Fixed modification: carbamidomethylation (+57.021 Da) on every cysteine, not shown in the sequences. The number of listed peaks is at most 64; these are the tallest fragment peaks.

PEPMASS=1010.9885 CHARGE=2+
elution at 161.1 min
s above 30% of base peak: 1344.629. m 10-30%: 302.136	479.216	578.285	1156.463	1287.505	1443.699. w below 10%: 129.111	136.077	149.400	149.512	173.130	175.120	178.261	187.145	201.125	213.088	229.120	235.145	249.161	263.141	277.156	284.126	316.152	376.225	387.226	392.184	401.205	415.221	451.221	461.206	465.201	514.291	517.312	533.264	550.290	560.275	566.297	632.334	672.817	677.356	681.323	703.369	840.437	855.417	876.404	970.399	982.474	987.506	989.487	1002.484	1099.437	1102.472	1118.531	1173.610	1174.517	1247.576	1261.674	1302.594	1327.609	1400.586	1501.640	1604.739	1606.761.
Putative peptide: VSDLYVPEELGYNYGFR (very high, 99%)
Formula: C94H133N21O29
Calculated monoisotopic mass: 2019.9578 Da
Precursor mass error: +2.3 ppm
Share of listed intensity explained: 66%
Bond coverage: 9 of 16
Taxon: Rhizobium etli
Precursor neutral mass: 2019.962 Da
Ions assigned: 175.120 (y1+); 876.404 (y7+); 989.487 (y8+); 1118.531 (y9+); 1247.576 (y10+); 1344.629 (y11+); 672.817 (y11++); 1443.699 (y12+); 1606.761 (y13+); 302.136 (b3+); 415.221 (b4+); 578.285 (b5+); 677.356 (b6+); 1327.609 (y11-NH3+); 284.126 (b3-H2O+); 560.275 (b5-H2O+); 387.226 (a4+); 550.290 (a5+); 1002.484 (parent-NH3++); 201.125 (int DL-CO); 229.120 (int DL); 235.145 (int YV-CO); 249.161 (int LY-CO); 263.141 (int YV); 277.156 (int LY); 316.152 (int SDL); 376.225 (int LYV); 392.184 (int DLY); 479.216 (int SDLY); 136.077 (Y immonium)

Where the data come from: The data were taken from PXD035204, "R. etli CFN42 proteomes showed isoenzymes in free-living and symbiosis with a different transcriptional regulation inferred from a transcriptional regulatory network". Source organism: Rhizobium etli CFN 42. Sample details: strain: CFN42; material: bacteroids from root nodules; setting: symbiosis with Phaseolus vulgaris; time: 18 days post-inoculation. The protease used was trypsin. Fragmentation was carried out by HCD, with LTQ as the instrument.